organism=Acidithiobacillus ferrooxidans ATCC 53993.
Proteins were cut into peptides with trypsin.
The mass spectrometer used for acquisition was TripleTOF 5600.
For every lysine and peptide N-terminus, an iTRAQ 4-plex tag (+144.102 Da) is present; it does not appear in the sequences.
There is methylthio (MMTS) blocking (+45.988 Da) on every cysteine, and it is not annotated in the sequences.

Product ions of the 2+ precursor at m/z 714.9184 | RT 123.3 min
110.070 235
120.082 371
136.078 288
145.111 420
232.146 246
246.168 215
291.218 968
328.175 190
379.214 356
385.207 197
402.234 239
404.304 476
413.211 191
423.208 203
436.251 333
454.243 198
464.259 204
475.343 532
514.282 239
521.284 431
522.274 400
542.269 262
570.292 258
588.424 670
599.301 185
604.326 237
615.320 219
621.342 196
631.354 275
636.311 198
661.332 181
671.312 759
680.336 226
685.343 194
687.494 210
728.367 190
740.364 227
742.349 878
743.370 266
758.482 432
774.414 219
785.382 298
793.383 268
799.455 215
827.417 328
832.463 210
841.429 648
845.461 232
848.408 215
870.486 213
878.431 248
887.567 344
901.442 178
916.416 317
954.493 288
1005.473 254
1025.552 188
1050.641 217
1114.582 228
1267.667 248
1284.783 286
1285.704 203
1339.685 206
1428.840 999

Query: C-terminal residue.
That is lysine (K).

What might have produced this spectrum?
SFYEAVLAIK (99%)

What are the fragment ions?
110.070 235 ?
120.082 371 F immonium
136.078 288 Y immonium
145.111 420 whole tag
232.146 246 b1+
246.168 215 ?
291.218 968 y1+
328.175 190 ?
379.214 356 b2+
385.207 197 ?
402.234 239 ?
404.304 476 y2+
413.211 191 ?
423.208 203 ?
436.251 333 ?
454.243 198 ?
464.259 204 ?
475.343 532 y3+
514.282 239 a3+
521.284 431 ?
522.274 400 ?
542.269 262 b3+
570.292 258 ?
588.424 670 y4+
599.301 185 ?
604.326 237 ?
615.320 219 ?
621.342 196 ?
631.354 275 ?
636.311 198 ?
661.332 181 ?
671.312 759 b4+
680.336 226 ?
685.343 194 ?
687.494 210 y5+
728.367 190 ?
740.364 227 ?
742.349 878 b5+
743.370 266 ?
758.482 432 ?
774.414 219 ?
785.382 298 ?
793.383 268 ?
799.455 215 ?
827.417 328 ?
832.463 210 ?
841.429 648 b6+
845.461 232 ?
848.408 215 ?
870.486 213 ?
878.431 248 ?
887.567 344 y7+
901.442 178 ?
916.416 317 ?
954.493 288 b7+
1005.473 254 ?
1025.552 188 b8+
1050.641 217 y8+
1114.582 228 ?
1267.667 248 ?
1284.783 286 ?
1285.704 203 ?
1339.685 206 ?
1428.840 999 p+

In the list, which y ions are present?
y1, y2, y3, y4, y5, y7 and y8.